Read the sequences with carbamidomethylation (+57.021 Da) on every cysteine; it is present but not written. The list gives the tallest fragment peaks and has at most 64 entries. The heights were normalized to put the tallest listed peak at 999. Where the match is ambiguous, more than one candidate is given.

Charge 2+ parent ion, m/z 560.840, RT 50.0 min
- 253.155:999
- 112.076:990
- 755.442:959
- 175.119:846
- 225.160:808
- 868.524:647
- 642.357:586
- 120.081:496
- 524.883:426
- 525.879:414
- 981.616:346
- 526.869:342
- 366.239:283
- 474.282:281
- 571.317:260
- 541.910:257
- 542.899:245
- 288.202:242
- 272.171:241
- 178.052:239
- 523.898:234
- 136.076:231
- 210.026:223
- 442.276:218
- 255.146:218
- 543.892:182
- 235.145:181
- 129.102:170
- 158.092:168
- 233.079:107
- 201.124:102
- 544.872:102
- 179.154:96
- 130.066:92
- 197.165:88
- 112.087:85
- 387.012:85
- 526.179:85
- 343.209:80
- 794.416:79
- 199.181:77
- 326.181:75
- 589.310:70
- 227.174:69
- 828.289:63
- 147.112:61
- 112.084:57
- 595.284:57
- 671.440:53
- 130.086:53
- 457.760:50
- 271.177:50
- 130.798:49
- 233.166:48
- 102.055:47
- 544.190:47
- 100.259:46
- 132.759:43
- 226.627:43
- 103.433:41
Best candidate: (ac)-PLILAEVAPR
Posterior probability: 99%
Modifications: acetylation on the N-terminus; Chemical formula: C52H89N13O14; Theoretical neutral mass: 1119.6652 Da; Intensity explained: 59%; Bond coverage: 9 of 9; Protein: Dynein axonemal heavy chain 17 (DNAH17, Q9UFH2); Protein positions: 535-544; Organism: Homo sapiens; Order not shown by the fragments: none
Labelled peaks: immonium E at 102.06 | a1 at 112.08 | immonium R-NH3 at 112.09 | y1-NH3 at 158.09 | y1 at 175.12 | internal-LI-CO at 199.18 | a2 at 225.16 | internal-LI at 227.17 | b2-H2O at 235.15 | b2 at 253.16 | y2-NH3 at 255.15 | y2 at 272.17 | y3-NH3 at 326.18 | y3 at 343.21 | b3 at 366.24 | y4 at 442.28 | y5 at 571.32 | y6 at 642.36 | y7 at 755.44 | y8 at 868.52 | y9 at 981.62

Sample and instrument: Species sampled: Homo sapiens. Sample conditions: material: ejaculated spermatozoa. Enzyme: trypsin. Fragmentation: HCD.